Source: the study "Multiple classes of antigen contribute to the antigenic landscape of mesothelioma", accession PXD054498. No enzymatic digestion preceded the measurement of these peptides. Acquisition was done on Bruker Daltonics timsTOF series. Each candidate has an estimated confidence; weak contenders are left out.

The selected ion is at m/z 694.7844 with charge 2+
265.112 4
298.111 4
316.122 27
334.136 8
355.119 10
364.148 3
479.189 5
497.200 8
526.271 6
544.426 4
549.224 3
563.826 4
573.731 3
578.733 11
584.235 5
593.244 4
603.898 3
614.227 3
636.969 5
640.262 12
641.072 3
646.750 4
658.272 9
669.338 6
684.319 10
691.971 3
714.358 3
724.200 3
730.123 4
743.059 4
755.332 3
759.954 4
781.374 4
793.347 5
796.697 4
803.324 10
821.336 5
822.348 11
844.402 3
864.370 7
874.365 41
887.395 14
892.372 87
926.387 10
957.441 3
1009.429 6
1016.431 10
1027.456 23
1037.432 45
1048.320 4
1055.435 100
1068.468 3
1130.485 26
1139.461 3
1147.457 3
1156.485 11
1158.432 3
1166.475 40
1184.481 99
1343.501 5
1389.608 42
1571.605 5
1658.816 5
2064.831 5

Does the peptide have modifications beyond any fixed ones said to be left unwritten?
No, none.

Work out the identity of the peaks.
y2 +EW 334.136 | y3 +Y 497.200 | y6 +RYA 887.395 | y7 +E 1016.431 | y8 +N 1130.485 | b5 658.272 | b6 +Y 821.336 | b7 +A 892.372 | b8 +Y 1055.435 | b9 +E 1184.481 | y2-H2O 316.122 | y3-H2O 479.189 | b3-H2O 355.119 | b5-H2O 640.262 | b6-H2O 803.324 | b7-H2O 874.365 | b8-H2O 1037.432 | b9-H2O 1166.475 | b9-NH3++ 584.235 | a6 793.347 | a7 864.370 | a9 1156.485 | int(AYE) 364.148

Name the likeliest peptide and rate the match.
EENERYAYEW
Probability correct: 0.99

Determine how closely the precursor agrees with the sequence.
The computed m/z is 694.7913; the error is therefore -9.9 ppm.

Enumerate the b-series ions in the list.
b5, b6, b7, b8 and b9.